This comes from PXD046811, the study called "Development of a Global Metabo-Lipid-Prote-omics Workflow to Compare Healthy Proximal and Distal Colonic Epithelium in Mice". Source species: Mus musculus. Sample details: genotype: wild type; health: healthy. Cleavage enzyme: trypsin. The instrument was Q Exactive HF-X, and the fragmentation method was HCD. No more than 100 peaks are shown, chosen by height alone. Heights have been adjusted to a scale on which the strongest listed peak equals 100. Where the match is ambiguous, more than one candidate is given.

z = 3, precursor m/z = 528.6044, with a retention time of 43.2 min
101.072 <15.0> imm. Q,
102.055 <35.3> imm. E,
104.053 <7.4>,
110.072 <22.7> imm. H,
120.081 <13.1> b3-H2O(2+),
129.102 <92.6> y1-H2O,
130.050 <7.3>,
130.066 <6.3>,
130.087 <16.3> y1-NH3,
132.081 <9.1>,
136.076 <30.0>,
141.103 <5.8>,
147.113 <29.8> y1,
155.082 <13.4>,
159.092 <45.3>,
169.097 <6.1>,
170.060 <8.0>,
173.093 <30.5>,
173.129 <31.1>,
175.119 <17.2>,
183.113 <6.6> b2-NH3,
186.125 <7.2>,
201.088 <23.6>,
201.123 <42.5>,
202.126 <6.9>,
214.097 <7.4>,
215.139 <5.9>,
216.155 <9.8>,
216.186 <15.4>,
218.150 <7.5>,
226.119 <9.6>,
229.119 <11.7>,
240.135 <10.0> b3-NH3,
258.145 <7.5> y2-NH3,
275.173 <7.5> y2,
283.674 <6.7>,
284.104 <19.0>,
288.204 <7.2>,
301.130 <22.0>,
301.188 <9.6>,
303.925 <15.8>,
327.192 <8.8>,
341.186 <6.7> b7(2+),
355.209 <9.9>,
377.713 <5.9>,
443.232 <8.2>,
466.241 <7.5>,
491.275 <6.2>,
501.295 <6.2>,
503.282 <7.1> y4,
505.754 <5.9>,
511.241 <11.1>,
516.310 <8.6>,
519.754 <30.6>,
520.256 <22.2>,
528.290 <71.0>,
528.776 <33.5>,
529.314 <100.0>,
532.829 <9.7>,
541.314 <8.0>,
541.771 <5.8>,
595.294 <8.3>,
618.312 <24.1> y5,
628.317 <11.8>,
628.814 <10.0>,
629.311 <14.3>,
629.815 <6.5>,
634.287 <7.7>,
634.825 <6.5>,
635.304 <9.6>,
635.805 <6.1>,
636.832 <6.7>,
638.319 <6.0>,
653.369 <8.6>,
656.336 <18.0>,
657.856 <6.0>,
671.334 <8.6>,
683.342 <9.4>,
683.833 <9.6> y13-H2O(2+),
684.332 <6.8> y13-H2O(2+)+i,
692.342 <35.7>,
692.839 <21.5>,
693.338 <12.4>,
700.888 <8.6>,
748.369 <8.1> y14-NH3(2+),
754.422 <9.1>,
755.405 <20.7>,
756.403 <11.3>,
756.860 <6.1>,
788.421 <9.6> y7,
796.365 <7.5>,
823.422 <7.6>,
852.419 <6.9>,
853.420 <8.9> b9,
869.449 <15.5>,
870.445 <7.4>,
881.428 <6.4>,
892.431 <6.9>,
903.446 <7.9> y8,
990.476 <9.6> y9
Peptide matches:
1) AKGHSLSDGLDEVQK	very high
Mods: none | Molecular formula: C66H110N20O25 | Precursor error: -2.4 ppm | Intensity explained: 24% | Cleavages seen: 8 of 14 | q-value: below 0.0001 | Taxon: Mus musculus | Precursor neutral mass: 1582.791 Da | Order taken from the database: A1-L6, E12-V13